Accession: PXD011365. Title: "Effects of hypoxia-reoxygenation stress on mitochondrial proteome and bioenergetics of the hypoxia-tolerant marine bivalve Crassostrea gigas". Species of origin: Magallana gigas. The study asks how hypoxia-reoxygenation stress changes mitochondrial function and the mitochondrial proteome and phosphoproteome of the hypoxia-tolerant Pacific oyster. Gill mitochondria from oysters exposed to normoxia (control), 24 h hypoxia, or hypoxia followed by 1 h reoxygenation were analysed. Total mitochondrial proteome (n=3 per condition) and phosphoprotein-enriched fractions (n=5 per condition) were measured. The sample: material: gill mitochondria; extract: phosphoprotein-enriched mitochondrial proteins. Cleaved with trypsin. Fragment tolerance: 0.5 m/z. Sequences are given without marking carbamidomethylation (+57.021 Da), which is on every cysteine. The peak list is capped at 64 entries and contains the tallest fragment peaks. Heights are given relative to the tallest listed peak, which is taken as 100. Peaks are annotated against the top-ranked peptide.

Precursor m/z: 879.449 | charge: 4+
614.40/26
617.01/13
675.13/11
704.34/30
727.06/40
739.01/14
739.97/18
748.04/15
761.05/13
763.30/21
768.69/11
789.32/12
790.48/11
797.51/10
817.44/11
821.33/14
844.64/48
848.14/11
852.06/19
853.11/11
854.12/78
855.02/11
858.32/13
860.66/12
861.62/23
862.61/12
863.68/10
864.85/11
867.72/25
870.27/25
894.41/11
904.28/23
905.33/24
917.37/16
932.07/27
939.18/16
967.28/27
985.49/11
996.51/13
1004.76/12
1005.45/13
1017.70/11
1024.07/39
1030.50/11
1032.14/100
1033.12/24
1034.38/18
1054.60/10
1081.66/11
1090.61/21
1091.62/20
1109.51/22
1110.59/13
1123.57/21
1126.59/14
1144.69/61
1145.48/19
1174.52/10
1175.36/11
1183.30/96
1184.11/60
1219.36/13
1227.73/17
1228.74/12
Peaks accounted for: 1032.14 [b18++]; 854.12 [b15++]; 1144.69 [b21++]; 727.06 [y15++]; 1024.07 [b29+++]; 704.34 [y7]; 1227.73 [y12]; 1228.74 [y12 iso1]; 817.44 [y8]; 1017.70 [y10]; 797.51 [b14++]
Rank 1: VENKPPDKDVEWVGIPMQPGAPLISISNGPDSK
Match probability: 0.90
Other possibilities: n/a
Formula: C156H248N40O50S
Backbone bonds with an ion: 8 of 32
Protein: Ig-like domain-containing protein (A0A8W8KSR3)
Organism: Magallana gigas
Precursor neutral mass: 3513.767 Da
Order not shown by the fragments: V1-G14, P16-Q18, P19-A21, P22-L23, I24-S25, S27-G29, P30-K33